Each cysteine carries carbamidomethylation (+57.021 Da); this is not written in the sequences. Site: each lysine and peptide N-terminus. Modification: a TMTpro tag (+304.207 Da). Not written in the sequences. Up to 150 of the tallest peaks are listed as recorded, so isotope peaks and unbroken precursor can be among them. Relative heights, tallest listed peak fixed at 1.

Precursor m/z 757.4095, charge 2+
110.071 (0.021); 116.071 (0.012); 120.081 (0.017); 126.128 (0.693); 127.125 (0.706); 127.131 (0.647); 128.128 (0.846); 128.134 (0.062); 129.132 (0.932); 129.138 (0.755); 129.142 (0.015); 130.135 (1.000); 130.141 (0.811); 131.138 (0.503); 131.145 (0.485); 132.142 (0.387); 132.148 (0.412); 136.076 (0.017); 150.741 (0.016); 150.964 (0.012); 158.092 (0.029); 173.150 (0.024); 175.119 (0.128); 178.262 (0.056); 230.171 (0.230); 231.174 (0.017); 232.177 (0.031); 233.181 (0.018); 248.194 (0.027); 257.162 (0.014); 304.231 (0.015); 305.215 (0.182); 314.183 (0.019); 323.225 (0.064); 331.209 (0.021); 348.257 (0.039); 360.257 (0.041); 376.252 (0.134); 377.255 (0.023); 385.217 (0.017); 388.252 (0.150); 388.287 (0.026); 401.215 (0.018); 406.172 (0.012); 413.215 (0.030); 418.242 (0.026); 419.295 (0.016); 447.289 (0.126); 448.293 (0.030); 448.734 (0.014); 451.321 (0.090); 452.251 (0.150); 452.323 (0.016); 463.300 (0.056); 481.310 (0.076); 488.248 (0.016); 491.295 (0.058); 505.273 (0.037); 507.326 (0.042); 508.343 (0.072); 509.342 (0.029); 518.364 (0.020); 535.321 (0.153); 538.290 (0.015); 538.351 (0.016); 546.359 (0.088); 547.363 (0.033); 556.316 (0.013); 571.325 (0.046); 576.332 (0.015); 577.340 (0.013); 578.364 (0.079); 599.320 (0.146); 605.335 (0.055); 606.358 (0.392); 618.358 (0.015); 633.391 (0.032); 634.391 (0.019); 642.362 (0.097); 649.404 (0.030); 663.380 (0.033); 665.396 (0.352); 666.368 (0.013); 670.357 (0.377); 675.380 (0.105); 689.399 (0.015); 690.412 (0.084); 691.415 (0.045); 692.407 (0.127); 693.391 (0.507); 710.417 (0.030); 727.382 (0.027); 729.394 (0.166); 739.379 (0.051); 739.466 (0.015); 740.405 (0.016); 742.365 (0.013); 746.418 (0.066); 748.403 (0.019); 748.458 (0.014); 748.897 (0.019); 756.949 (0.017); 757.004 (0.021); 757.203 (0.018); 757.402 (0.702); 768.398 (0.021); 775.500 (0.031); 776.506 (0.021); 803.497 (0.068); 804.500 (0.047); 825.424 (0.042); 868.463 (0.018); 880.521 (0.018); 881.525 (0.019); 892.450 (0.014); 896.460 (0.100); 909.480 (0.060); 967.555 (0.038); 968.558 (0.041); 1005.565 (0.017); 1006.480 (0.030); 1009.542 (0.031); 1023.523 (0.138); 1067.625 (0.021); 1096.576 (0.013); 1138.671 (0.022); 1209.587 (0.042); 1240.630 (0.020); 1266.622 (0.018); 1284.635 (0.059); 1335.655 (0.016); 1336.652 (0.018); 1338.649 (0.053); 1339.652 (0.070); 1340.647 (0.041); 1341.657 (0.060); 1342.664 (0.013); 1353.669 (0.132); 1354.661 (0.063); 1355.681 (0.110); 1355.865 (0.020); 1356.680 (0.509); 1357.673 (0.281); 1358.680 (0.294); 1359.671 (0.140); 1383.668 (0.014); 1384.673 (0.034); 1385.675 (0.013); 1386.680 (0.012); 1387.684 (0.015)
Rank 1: WNYGALSSGVR
Confidence: almost certain, 99%
Molecular formula: C62[13C]7H105N17[15N]2O19 | Calculated mass: 1512.8010 Da | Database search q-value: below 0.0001
Peaks accounted for: 126.128 (reporter) | 127.125 (reporter) | 127.131 (reporter) | 128.128 (reporter) | 128.134 (reporter) | 129.132 (reporter) | 129.138 (reporter) | 129.142 (reporter) | 130.135 (reporter) | 130.141 (reporter) | 131.138 (reporter) | 131.145 (reporter) | 132.142 (reporter) | 132.148 (reporter) | 136.076 (Imm-Y) | 158.092 (y1-NH3) | 175.119 (y1) | 257.162 (y2-NH3) | 305.215 (intact tag) | 314.183 (y3-NH3) | 331.209 (y3) | 401.215 (y4-NH3) | 418.242 (y4) | 463.300 (a1) | 488.248 (y5-NH3) | 491.295 (b1) | 505.273 (y5) | 605.335 (b2) | 618.358 (y6) | 689.399 (y7) | 729.394 (y8-NH3) | 740.405 (a3) | 746.418 (y8) | 748.403 (prec-H2O++) | 748.897 (prec-NH3++) | 768.398 (b3) | 825.424 (b4) | 868.463 (a5) | 892.450 (y9-NH3) | 896.460 (b5) | 909.480 (y9) | 1009.542 (b6) | 1023.523 (y10) | 1096.576 (b7) | 1240.630 (b9)

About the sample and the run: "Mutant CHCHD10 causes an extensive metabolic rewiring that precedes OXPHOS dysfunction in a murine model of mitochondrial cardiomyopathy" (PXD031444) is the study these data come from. The sample derives from Mus musculus. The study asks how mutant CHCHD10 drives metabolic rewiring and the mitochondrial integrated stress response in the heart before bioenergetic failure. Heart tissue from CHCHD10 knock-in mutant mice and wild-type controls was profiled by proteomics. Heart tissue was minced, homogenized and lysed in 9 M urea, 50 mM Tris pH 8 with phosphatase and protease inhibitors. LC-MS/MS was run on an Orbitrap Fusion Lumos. Experimental condition: material: heart. enzyme=trypsin. Fragmentation: HCD; instrument: Orbitrap Fusion Lumos.